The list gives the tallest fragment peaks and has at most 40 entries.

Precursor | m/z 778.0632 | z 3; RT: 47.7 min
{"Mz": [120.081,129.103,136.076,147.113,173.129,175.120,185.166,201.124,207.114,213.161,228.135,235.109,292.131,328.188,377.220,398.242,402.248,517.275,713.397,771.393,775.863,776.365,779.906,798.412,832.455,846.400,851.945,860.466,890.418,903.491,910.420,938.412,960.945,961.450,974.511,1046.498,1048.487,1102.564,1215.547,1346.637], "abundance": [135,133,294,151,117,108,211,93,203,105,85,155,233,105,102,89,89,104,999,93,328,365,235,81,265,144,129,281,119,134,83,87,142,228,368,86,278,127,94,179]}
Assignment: LAAFGLTEPNAGTDAAGQQTTAVK
Posterior probability: 60%
Next best: something else (confidence 40%)
What each peak is:
120.08 → immonium F
129.10 → y1-H2O
147.11 → y1
201.12 → y4-NH3++
832.46 → y8
903.49 → y9
974.51 → y10

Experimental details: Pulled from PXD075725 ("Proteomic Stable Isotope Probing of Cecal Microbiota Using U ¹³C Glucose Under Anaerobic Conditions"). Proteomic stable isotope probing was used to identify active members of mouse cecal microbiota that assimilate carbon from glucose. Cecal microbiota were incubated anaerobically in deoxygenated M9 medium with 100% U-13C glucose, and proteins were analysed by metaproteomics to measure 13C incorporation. Sample conditions: organism: mouse cecal microbiota; treatment: 100% U-13C glucose labelling; medium: deoxygenated M9 medium with 0.3 g/L sodium thioglycolate; setting: anaerobic incubation. The protein sample was treated with trypsin for digestion. Setup: Orbitrap Fusion Lumos, HCD.